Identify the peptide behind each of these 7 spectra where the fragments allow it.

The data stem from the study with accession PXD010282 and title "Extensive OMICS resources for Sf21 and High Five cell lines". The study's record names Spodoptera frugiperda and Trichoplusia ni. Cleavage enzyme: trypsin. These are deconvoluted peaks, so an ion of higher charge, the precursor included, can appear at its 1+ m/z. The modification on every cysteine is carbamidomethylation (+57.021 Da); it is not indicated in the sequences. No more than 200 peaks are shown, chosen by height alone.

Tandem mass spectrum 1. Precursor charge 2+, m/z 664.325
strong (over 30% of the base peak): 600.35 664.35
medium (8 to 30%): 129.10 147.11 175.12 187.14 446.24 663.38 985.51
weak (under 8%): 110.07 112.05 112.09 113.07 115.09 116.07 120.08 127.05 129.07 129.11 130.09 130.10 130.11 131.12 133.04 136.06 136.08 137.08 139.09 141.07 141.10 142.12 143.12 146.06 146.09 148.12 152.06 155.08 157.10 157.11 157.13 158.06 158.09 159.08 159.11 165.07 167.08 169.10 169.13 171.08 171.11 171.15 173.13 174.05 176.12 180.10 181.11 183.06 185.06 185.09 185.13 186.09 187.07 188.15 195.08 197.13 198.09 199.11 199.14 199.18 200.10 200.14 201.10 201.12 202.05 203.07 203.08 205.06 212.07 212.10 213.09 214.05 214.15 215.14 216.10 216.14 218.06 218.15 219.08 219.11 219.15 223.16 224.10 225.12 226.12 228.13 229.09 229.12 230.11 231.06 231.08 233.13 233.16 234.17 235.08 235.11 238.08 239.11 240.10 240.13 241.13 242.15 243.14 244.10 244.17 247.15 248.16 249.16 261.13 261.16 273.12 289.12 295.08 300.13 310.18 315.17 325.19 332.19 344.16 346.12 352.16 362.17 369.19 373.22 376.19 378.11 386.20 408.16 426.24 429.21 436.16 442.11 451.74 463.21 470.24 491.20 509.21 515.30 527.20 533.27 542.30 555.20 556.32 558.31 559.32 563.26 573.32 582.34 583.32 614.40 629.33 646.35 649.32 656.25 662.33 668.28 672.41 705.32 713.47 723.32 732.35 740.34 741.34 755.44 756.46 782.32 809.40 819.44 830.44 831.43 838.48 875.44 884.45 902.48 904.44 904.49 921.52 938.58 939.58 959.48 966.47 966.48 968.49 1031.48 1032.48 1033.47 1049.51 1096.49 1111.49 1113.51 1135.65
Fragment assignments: y1-H2O 129.10 | y1-NH3 130.09 | y1 147.11 | y1 iso1 148.12 | a2 187.14 | a2 iso1 188.15 | b2-H2O 197.13 | y2-H2O 200.14 | y2-NH3 201.12 | b2 215.14 | b2 iso1 216.14 | y2 218.15 | internal NNA 300.13 | y3-NH3 315.17 | y3 332.19 | b3-H2O 344.16 | b3 362.17 | internal MM[+31.9898]I 408.16 | y4-NH3 429.21 | internal M[+15.9949]MM[+31.9898] 442.11 | y4 446.24 | y5-NH3 542.30 | internal IM[+15.9949]MM[+31.9898] 555.20 | y5 559.32 | b5 656.25 | y6 672.41 | y8 966.47 | y9-CH4SO 1049.51 | y9-NH3 1096.49 | y9 1113.51
Top hit: TIM[+15.9949]MM[+31.9898]IINNAK
Reliability: weak
Other candidates: TIM[+15.9949]M[+31.9898]MIINNAK, very weak; TIMM[+31.9898]M[+15.9949]IINNAK, very weak

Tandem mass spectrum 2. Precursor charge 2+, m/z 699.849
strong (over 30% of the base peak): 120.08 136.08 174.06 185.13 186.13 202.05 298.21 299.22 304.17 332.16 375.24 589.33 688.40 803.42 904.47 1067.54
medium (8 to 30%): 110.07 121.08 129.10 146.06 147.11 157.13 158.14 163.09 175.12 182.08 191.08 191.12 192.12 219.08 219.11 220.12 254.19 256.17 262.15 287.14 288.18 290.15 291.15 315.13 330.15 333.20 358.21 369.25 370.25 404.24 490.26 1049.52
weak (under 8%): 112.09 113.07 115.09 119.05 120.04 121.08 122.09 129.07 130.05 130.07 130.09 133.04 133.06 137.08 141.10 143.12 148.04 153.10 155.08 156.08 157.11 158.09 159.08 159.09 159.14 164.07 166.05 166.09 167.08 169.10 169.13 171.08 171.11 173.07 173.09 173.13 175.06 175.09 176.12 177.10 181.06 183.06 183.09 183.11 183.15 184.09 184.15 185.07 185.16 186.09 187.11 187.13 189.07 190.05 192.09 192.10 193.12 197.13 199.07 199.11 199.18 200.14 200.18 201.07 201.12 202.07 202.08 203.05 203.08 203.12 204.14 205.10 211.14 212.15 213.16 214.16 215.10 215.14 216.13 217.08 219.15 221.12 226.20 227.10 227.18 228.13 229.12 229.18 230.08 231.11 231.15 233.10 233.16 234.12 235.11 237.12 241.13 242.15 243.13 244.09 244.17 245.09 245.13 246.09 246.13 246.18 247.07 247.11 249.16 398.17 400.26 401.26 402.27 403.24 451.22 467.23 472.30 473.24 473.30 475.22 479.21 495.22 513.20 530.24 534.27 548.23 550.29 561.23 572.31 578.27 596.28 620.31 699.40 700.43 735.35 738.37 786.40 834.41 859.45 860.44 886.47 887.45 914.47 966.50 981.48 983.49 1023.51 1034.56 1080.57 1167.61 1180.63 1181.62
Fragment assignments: imm. R-NH3 112.09 | imm. Y 136.08 | imm. Y iso1 137.08 | y1-H2O 157.11 | y1-NH3 158.09 | imm. W 159.09 | internal LS-CO 173.13 | y1 175.12 | y1 iso1 176.12 | internal LS-H2O 183.11 | internal DV-CO 187.11 | a1 191.08 | a1 iso1 192.09 | internal TD-H2O 199.07 | internal LS 201.12 | internal DV 215.10 | internal TD 217.08 | internal DL 229.12 | y2-NH3 245.13 | y2-NH3 iso1 246.13 | y2 262.15 | a2 304.17 | b2 332.16 | y3-NH3 358.21 | y3 375.24 | a3 467.23 | y4-NH3 473.24 | internal YTDV 479.21 | y4 490.26 | b3 495.22 | y9++ 534.27 | y5-NH3 572.31 | y5 589.33 | y6 688.40 | y7-NH3 786.40 | y7 803.42 | y8-NH3 887.45 | y8 904.47 | y9-H2O 1049.52 | y9 1067.54
Top hit: W[+31.9898]LYTDVVDLSR
Reliability: strong
Other candidates: none
PTMs: dioxidation on W1
Formula: C63H95N15O21
Matched intensity: 42%
Stretches of unproven order: W1-L2

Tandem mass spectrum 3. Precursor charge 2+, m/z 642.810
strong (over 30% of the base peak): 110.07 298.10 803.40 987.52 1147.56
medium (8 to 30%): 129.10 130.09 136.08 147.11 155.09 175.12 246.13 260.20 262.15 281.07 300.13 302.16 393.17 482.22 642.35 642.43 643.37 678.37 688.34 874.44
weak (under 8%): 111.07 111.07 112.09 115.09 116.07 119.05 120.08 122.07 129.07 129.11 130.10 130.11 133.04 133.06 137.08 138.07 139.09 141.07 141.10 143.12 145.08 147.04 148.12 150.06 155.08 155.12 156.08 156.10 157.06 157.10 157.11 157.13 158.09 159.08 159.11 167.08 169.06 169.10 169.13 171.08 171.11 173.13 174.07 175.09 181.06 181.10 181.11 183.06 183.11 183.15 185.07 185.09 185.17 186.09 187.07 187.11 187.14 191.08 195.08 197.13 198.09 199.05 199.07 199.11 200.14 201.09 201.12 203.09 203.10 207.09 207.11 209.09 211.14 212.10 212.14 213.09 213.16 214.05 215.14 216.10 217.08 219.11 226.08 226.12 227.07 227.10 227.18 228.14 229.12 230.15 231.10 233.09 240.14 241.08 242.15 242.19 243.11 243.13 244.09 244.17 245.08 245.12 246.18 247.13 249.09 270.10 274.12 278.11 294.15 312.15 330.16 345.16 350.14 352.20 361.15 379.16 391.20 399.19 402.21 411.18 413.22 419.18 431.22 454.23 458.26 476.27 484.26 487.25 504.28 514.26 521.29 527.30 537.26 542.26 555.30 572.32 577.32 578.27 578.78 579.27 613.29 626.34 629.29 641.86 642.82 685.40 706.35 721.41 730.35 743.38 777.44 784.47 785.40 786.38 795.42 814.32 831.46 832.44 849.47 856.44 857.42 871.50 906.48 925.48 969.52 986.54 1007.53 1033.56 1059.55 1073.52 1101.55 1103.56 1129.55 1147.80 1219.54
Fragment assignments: imm. H 110.07 | imm. H iso1 111.07 | imm. R-NH3 112.09 | imm. R 129.11 | imm. C(cam) 133.04 | internal AP-CO 141.10 | y1-H2O 157.11 | y1-NH3 158.09 | internal AP 169.10 | y1 175.12 | internal ES-H2O 199.07 | internal IE-CO 215.14 | internal ES 217.08 | internal IE 243.13 | y2-NH3 245.12 | internal CL-CO 246.13 | internal CL-CO iso1 247.13 | y2 262.15 | a2 270.10 | internal CL 274.12 | b2 298.10 | internal PW[+15.9949] 300.13 | internal IES-H2O 312.15 | internal IES 330.16 | internal CLA 345.16 | y3 391.20 | b3-H2O 393.17 | y6++ 402.21 | b3 411.18 | internal PW[+15.9949]I 413.22 | b4 482.22 | internal LAPW[+15.9949] 484.26 | y4-NH3 487.25 | y4 504.28 | internal PW[+15.9949]IE 542.26 | b5 579.27 | internal PW[+15.9949]IES 629.29 | y5-H2O 688.34 | y5 706.35 | y6-H2O 785.40 | y6-NH3 786.38 | y6 803.40 | y7-H2O 856.44 | y7 874.44 | y8-H2O 969.52 | y8 987.52 | y9-H2O 1129.55 | y9 1147.56
Top hit: HCLAPW[+15.9949]IESR
Reliability: very weak
Other candidates: HCIAPW[+15.9949]IESR, very weak

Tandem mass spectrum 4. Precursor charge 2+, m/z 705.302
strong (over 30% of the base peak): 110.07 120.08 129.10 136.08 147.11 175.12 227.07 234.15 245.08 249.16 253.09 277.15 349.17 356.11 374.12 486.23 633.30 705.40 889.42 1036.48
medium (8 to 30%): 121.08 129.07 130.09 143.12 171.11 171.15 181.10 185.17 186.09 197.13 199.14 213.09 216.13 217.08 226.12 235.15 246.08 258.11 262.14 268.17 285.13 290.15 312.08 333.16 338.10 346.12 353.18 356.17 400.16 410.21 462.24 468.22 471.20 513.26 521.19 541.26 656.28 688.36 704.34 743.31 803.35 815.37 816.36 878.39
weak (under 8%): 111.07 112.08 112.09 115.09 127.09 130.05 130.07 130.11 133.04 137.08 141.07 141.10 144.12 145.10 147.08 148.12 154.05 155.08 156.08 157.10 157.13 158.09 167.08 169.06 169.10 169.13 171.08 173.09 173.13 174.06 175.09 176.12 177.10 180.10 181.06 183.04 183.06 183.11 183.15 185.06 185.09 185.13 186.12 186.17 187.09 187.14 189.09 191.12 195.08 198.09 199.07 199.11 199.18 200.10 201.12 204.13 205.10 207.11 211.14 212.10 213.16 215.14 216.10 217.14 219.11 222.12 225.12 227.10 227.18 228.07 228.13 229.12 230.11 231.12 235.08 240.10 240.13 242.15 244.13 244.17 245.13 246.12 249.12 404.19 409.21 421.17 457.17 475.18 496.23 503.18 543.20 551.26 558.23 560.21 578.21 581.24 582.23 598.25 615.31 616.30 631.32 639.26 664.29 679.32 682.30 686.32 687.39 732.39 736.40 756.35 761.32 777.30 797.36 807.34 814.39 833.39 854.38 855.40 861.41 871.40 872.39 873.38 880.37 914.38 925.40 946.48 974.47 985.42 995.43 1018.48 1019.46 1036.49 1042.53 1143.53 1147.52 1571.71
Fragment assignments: imm. H 110.07 | imm. H iso1 111.07 | imm. F 120.08 | imm. F iso1 121.08 | y1-H2O 129.10 | b1 130.05 | y1-NH3 130.09 | y1 147.11 | y1 iso1 148.12 | internal GQ-CO 158.09 | internal FG-CO 177.10 | internal GQ 186.09 | internal AF-CO 191.12 | internal QA 200.10 | internal FG 205.10 | y2-H2O 216.13 | a2 217.08 | y2-H2O iso1 217.14 | internal AF 219.11 | b2-H2O 227.07 | b2-H2O iso1 228.07 | y2 234.15 | y2 iso1 235.15 | b2 245.08 | b2 iso1 246.08 | internal HD 253.09 | internal FH 285.13 | internal FGQ 333.16 | a3 346.12 | y3 349.17 | b3-H2O 356.11 | internal AFH 356.17 | b3 374.12 | internal FHD 400.16 | internal FGQA 404.19 | y4-H2O 468.22 | internal AFHD 471.20 | y4 486.23 | b4-H2O 503.18 | b4 521.19 | b5 578.21 | y5 633.30 | y6-H2O 686.32 | b7 777.30 | y7-H2O 814.39 | y7-NH3 815.37 | y8-H2O 871.40 | y8-NH3 872.39 | y8 889.42 | y9-H2O 1018.48 | y9-NH3 1019.46 | y9 1036.48 | y10-H2O 1147.52
Top hit: [+27.9949]-TDEFGQAFHDSK
Reliability: strong
Other candidates: none
PTMs: formylation on the N-terminus
Formula: C61H84N16O23
Matched intensity: 52%
Stretches of unproven order: Q6-A7

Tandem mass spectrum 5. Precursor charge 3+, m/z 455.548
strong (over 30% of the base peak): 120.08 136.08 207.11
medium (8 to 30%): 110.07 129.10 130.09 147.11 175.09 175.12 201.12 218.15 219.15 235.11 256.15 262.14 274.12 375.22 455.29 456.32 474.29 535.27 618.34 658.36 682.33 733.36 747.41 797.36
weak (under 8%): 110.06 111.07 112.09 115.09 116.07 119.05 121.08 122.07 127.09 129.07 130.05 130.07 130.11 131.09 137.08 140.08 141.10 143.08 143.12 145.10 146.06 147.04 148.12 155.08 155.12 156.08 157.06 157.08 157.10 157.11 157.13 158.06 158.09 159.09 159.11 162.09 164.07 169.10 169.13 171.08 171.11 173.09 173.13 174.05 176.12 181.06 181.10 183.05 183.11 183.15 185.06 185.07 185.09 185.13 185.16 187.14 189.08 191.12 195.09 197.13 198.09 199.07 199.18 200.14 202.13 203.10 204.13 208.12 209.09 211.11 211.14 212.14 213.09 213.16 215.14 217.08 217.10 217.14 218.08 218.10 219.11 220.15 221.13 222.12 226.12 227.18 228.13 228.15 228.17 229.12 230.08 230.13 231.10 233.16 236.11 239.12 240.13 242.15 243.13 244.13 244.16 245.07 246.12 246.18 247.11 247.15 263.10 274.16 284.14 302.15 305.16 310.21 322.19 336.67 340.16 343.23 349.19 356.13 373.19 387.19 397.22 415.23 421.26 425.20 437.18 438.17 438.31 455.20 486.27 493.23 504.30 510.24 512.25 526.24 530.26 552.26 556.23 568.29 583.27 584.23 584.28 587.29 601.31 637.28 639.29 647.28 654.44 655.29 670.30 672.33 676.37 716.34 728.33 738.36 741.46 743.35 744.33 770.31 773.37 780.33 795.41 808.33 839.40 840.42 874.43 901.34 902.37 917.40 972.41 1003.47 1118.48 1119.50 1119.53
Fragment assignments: imm. H 110.07 | imm. H iso1 111.07 | imm. F 120.08 | imm. F iso1 121.08 | y1-H2O 129.10 | y1-NH3 130.09 | y1-NH3 iso1 131.09 | y1 147.11 | y1 iso1 148.12 | imm. W 159.09 | y2-H2O 200.14 | y2-NH3 201.12 | y2-NH3 iso1 202.13 | y2 218.15 | a2 219.15 | a2 iso1 220.15 | b2 247.15 | y5++ 336.67 | internal TTH 340.16 | y3 349.19 | y6++ 387.19 | internal THW 425.20 | y4 535.27 | internal THWM 556.23 | y5 672.33 | y6 773.37 | y7 874.43 | y8 1003.47 | y9 1118.48
Top hit: VFDETTHWMAK
Reliability: very strong
Other candidates: none
PTMs: none
Formula: C62H89N15O18S
Matched intensity: 28%
Stretches of unproven order: V1-F2

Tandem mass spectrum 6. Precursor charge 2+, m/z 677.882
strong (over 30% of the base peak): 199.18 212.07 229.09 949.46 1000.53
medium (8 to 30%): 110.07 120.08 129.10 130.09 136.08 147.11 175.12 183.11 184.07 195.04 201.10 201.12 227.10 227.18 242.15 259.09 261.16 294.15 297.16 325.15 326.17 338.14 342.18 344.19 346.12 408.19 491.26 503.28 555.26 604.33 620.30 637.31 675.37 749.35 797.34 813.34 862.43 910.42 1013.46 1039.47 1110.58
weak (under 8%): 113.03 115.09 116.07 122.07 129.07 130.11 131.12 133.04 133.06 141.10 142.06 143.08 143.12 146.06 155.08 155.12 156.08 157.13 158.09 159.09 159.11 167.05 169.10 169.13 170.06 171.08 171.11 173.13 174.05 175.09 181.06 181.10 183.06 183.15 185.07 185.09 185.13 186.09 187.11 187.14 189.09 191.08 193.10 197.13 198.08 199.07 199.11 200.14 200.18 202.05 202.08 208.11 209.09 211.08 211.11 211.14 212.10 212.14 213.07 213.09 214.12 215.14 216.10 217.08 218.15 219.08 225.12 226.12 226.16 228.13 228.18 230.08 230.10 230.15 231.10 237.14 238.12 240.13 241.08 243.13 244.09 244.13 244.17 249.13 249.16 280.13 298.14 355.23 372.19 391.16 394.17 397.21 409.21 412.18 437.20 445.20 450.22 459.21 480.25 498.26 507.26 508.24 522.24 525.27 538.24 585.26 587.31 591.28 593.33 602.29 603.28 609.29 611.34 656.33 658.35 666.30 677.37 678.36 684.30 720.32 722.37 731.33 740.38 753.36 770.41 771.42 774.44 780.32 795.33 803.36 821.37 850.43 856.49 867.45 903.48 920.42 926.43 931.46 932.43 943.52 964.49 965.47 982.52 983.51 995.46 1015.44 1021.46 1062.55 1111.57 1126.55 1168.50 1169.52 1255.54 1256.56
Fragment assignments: y1-H2O 129.10 | y1-NH3 130.09 | y1-H2O iso1 130.11 | y1 147.11 | a2 199.18 | a2 iso1 200.18 | b2 227.18 | b2 iso1 228.18 | y2-NH3 244.13 | y2 261.16 | internal PEV 326.17 | b3 355.23 | y3-H2O 372.19 | internal PEVA 397.21 | internal PEVAT 498.26 | y4 503.28 | y5 604.33 | internal PEVATL 611.34 | y6 675.37 | y7 774.44 | y8 903.48 | y9-H2O 982.52 | y9-NH3 983.51 | y9 1000.53 | y10-H2O 1110.58 | y10-NH3 1111.57
Top hit: IIQPEVATLENK
Reliability: very strong
Other candidates: none
PTMs: none
Formula: C60H103N15O20
Matched intensity: 23%
Stretches of unproven order: L9-E10

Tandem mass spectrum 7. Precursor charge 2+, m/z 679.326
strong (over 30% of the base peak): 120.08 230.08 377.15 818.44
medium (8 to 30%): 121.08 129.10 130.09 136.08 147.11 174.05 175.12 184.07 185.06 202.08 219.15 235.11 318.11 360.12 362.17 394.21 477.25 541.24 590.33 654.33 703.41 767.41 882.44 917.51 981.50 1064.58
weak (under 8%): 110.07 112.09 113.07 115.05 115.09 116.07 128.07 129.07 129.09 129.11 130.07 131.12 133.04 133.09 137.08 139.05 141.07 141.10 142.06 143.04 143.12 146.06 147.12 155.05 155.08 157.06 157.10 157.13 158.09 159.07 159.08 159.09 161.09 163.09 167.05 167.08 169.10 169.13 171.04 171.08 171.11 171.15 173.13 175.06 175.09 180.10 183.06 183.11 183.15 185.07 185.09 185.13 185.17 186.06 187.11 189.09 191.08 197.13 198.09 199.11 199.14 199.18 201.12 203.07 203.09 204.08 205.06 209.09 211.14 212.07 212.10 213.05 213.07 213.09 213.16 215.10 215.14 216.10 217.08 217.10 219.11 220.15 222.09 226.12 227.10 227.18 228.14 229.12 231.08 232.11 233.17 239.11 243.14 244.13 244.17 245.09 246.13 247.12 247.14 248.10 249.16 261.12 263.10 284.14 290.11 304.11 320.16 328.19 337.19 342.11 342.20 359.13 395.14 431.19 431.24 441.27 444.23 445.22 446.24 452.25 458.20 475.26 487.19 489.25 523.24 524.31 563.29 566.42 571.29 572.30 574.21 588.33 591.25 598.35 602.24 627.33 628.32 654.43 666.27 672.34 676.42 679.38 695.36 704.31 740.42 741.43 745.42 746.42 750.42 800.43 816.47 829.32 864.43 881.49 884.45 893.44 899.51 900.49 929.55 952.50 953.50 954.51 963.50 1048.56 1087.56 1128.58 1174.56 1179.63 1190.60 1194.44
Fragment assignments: imm. F 120.08 | imm. F iso1 121.08 | y1-H2O 129.10 | y1-NH3 130.09 | y1 147.11 | imm. W 159.09 | internal VD-CO 187.11 | internal LI-CO 199.18 | internal DL-CO 201.12 | a2 202.08 | a2 iso1 203.09 | internal M[+15.9949]G 205.06 | b2-H2O 212.07 | b2-NH3 213.05 | b2-H2O iso1 213.07 | internal VD 215.10 | internal FV-CO 219.15 | internal FV-CO iso1 220.15 | internal LI 227.18 | internal DL 229.12 | b2 230.08 | b2 iso1 231.08 | internal DF-CO 235.11 | internal FV 247.14 | internal GW[+3.9949] 248.10 | internal DF 263.10 | y2-NH3 320.16 | internal VDL 328.19 | y2 337.19 | internal DLI 342.20 | b3-H2O 359.13 | b3-NH3 360.12 | internal DFV 362.17 | b3 377.15 | y3 394.21 | internal M[+15.9949]GW[+3.9949] 395.14 | internal VDLI 441.27 | b4-H2O 458.20 | internal FVDL 475.26 | y4-CH4SO 477.25 | y4-H2O 523.24 | y4 541.24 | b5-NH3 574.21 | y5-CH4SO 590.33 | b5 591.25 | y5 654.33 | y6-CH4SO 703.41 | y6 767.41 | y7-CH4SO 818.44 | y7-H2O 864.43 | y7 882.44 | y8-CH4SO 917.51 | y8-H2O 963.50 | y8 981.50 | y9-CH4SO 1064.58 | y9 1128.58
Top hit: NDFVDLIM[+15.9949]GW[+3.9949]K
Reliability: strong
Other candidates: none
PTMs: oxidation on M8 and oxidation to kynurenine on W10
Formula: C61H92N14O19S
Matched intensity: 72%
Stretches of unproven order: N1-D2